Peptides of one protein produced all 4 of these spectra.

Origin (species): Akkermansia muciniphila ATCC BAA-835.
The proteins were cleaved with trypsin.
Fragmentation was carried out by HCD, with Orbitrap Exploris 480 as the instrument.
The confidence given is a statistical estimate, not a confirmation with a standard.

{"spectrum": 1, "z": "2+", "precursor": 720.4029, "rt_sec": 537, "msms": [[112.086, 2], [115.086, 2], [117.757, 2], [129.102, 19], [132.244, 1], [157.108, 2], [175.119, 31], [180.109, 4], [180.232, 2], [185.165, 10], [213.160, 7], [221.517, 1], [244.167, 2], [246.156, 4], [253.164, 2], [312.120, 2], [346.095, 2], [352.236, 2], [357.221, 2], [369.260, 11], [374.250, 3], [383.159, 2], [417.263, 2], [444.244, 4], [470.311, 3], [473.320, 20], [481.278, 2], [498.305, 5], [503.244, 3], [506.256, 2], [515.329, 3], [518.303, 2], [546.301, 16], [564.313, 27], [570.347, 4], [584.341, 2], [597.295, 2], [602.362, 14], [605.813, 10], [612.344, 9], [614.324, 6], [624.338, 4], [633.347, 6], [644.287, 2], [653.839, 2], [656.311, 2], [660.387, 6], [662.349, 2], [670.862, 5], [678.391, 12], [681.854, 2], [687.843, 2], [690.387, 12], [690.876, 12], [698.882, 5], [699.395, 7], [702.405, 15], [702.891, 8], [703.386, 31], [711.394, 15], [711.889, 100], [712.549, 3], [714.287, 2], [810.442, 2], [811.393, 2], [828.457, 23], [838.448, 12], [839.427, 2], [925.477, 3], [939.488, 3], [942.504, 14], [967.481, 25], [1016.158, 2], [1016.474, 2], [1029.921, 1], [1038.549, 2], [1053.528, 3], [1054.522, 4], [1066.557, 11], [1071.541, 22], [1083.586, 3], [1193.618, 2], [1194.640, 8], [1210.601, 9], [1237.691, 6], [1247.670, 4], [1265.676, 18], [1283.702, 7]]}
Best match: VIRENPEEVKAR 0.99
Annotation:
- 112.09: imm(R-NH3)
- 157.11: y1-H2O
- 175.12: y1
- 185.17: a2
- 213.16: b2
- 246.16: y2
- 352.24: b3-NH3
- 357.22: y3-NH3
- 369.26: b3
- 374.25: y3
- 470.31: a4
- 473.32: y4
- 481.28: b4-NH3
- 498.31: b4
- 584.34: y5-H2O
- 602.36: y5
- 605.81: y10-NH3²⁺
- 612.34: b5
- 614.32: y10²⁺
- 624.34: b11-H2O²⁺
- 633.35: b11²⁺
- 662.35: y11-NH3²⁺
- 670.86: y11²⁺
- 711.39: p-H2O²⁺
- 711.89: p-NH3²⁺
- 810.44: y7-H2O
- 828.46: y7
- 838.45: b7
- 925.48: y8-NH3
- 939.49: a8
- 942.50: y8
- 967.48: b8
- 1053.53: y9-H2O
- 1054.52: y9-NH3
- 1066.56: b9
- 1071.54: y9
- 1194.64: b10
- 1210.60: y10-NH3
- 1237.69: a11
- 1247.67: b11-H2O
- 1265.68: b11

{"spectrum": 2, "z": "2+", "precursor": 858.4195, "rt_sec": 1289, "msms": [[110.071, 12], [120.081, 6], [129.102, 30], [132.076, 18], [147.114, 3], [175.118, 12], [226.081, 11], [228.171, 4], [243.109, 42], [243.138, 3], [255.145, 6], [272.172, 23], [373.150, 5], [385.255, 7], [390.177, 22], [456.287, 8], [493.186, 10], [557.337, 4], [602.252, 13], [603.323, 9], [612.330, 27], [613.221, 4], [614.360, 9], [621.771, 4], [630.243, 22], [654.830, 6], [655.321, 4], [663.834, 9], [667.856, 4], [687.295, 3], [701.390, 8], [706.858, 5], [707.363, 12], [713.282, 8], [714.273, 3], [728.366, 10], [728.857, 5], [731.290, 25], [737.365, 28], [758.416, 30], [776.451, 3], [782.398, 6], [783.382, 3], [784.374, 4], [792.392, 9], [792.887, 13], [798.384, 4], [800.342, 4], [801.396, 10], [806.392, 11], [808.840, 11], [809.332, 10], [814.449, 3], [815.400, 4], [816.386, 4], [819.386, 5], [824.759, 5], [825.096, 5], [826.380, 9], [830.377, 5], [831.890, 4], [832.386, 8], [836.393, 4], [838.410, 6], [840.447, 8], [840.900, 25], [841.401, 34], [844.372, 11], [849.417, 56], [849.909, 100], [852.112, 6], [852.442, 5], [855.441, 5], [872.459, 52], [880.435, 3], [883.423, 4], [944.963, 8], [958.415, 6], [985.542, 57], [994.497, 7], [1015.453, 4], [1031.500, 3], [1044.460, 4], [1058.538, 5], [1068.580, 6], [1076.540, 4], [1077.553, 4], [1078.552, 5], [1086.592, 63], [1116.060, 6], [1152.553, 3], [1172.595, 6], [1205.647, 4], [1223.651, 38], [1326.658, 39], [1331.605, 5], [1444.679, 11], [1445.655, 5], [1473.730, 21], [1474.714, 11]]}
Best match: NQFCHTLNGSGTALPR 0.99
Annotation:
- 110.07: imm(H)
- 120.08: imm(F)
- 175.12: y1
- 226.08: b2-NH3
- 243.11: b2
- 255.15: y2-NH3
- 272.17: y2
- 373.15: b3-NH3
- 385.26: y3
- 390.18: b3
- 456.29: y4
- 493.19: b4
- 557.34: y5
- 602.25: a5
- 603.32: y12-H2O²⁺
- 612.33: y12²⁺
- 613.22: b5-NH3
- 614.36: y6
- 621.77: b12-H2O²⁺
- 630.24: b5
- 654.83: y13-H2O²⁺
- 655.32: y13-NH3²⁺
- 663.83: y13²⁺
- 701.39: y7
- 713.28: b6-H2O
- 714.27: b6-NH3
- 728.37: y14-H2O²⁺
- 728.86: y14-NH3²⁺
- 731.29: b6
- 737.37: y14²⁺
- 758.42: y8
- 792.39: y15-H2O²⁺
- 792.89: y15-NH3²⁺
- 801.40: y15²⁺
- 816.39: a7
- 826.38: b7-H2O
- 844.37: b7
- 849.42: p-H2O²⁺
- 849.91: p-NH3²⁺
- 855.44: y9-NH3
- 872.46: y9
- 958.42: b8
- 985.54: y10
- 1015.45: b9
- 1068.58: y11-H2O
- 1086.59: y11
- 1205.65: y12-H2O
- 1223.65: y12
- 1326.66: y13
- 1444.68: b14
- 1473.73: y14

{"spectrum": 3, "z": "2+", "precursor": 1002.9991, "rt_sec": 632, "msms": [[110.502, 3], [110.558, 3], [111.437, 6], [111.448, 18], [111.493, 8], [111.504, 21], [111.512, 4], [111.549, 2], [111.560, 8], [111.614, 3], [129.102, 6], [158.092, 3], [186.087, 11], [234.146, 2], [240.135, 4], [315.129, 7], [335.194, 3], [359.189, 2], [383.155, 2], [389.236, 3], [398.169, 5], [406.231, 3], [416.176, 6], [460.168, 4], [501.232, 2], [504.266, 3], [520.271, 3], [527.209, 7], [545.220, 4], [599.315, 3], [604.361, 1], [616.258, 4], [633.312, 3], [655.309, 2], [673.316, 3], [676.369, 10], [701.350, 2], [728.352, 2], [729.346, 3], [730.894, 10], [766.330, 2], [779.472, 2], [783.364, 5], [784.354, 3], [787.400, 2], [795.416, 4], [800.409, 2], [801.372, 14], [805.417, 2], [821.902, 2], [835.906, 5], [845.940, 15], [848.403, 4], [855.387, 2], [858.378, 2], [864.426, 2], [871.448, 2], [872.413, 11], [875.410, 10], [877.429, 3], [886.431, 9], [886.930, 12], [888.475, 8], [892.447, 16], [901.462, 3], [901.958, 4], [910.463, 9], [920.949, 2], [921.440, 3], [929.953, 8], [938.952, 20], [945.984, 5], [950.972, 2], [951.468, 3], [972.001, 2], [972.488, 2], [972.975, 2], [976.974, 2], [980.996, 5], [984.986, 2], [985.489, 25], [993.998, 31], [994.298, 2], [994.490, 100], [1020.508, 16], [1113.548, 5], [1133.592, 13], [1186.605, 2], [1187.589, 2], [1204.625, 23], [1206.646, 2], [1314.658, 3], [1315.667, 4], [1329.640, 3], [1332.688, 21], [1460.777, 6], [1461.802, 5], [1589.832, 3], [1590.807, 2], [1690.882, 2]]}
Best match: NAETEKQALQSERNATSK 0.99
Annotation:
- 129.10: y1-H2O
- 158.09: a2
- 186.09: b2
- 234.15: y2
- 315.13: b3
- 335.19: y3
- 398.17: b4-H2O
- 406.23: y4
- 416.18: b4
- 520.27: y5
- 527.21: b5-H2O
- 545.22: b5
- 655.31: b6-H2O
- 673.32: b6
- 676.37: y6
- 730.89: y13²⁺
- 783.36: b7-H2O
- 784.35: b7-NH3
- 787.40: y7-H2O
- 795.42: y14²⁺
- 801.37: b7
- 805.42: y7
- 835.91: b15²⁺
- 845.94: y15²⁺
- 855.39: b8-NH3
- 872.41: b8
- 875.41: y8-NH3
- 877.43: b16-H2O²⁺
- 886.43: b16²⁺
- 886.93: b16²⁺+i
- 892.45: y8
- 901.46: y16-H2O²⁺
- 901.96: y16-NH3²⁺
- 910.46: y16²⁺
- 920.95: b17-H2O²⁺
- 921.44: b17-NH3²⁺
- 929.95: b17²⁺
- 945.98: y17²⁺
- 985.49: b9
- 994.00: p-H2O²⁺
- 994.49: p-NH3²⁺
- 1020.51: y9
- 1113.55: b10
- 1133.59: y10
- 1186.61: y11-H2O
- 1187.59: y11-NH3
- 1204.63: y11
- 1314.66: y12-H2O
- 1315.67: y12-NH3
- 1329.64: b12
- 1332.69: y12
- 1460.78: y13
- 1589.83: y14
- 1690.88: y15

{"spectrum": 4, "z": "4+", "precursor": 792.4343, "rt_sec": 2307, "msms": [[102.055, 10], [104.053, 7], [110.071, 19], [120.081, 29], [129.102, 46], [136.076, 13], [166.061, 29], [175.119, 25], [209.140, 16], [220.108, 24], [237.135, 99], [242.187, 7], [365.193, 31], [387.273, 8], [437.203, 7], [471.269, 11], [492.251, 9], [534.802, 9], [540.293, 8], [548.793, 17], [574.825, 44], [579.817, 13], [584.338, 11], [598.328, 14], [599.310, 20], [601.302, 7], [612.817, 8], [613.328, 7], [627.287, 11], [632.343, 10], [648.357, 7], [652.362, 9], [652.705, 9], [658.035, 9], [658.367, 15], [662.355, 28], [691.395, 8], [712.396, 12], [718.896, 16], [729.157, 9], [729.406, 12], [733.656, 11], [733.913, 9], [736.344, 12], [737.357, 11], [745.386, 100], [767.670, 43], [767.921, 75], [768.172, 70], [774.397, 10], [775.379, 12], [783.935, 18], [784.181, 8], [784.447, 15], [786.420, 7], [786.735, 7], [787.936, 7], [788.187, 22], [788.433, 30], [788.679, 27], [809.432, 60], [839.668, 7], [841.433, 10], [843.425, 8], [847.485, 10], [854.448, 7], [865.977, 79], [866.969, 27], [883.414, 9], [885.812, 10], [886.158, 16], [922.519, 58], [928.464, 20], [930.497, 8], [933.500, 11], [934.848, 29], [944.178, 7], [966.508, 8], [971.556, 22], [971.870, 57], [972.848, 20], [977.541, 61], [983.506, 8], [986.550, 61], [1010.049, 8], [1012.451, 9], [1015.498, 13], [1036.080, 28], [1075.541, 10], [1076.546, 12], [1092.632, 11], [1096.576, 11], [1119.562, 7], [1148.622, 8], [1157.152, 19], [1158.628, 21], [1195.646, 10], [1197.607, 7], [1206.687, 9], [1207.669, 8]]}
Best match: VHQFDKVELVQILKPEDSFRELEVLR 0.99
Annotation:
- 102.06: imm(E)
- 110.07: imm(H)
- 120.08: imm(F)
- 175.12: y1
- 209.14: a2
- 237.14: b2
- 242.19: internal-LK
- 365.19: b3
- 387.27: y3
- 492.25: b8²⁺
- 548.79: b9²⁺
- 574.83: y9²⁺
- 598.33: b10²⁺
- 627.29: b5
- 632.34: y10²⁺
- 658.04: y16³⁺
- 658.37: y16³⁺+i
- 662.36: b11²⁺
- 718.90: b12²⁺
- 745.39: y12²⁺
- 767.67: y25⁴⁺
- 767.92: y25⁴⁺+i
- 768.17: y25⁴⁺+2i
- 787.94: p-H2O⁴⁺
- 788.19: p-NH3⁴⁺
- 788.43: p-NH3⁴⁺+i
- 788.68: p-NH3⁴⁺+2i
- 809.43: y13²⁺
- 847.49: y21³⁺
- 854.45: b7
- 865.98: y14²⁺
- 922.52: y15²⁺
- 934.85: y23³⁺
- 977.54: y24³⁺
- 983.51: b8
- 986.55: y16²⁺
- 1010.05: b17²⁺
- 1036.08: y17²⁺
- 1092.63: y18²⁺
- 1096.58: b9
- 1157.15: y19²⁺
- 1195.65: b10
- 1206.69: y20²⁺
Probably mixed in: DRMGYLFEEGTFSEIGMHVR, charge 3, m/z 792.04; its peaks: y5 599.31, y6 712.40, b6 736.34, y7 841.43, b7 883.41, y8 928.46, b8 1012.45, y9 1075.54

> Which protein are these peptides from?
Serine--tRNA ligase (serS, B2UPP6).

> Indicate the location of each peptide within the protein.
VIRENPEEVKAR (6-17), NAETEKQALQSERNATSK (41-58), VHQFDKVELVQILKPEDSFRELEVLR (278-303), NQFCHTLNGSGTALPR (375-390).

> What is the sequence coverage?
72 of 426 residues (17%).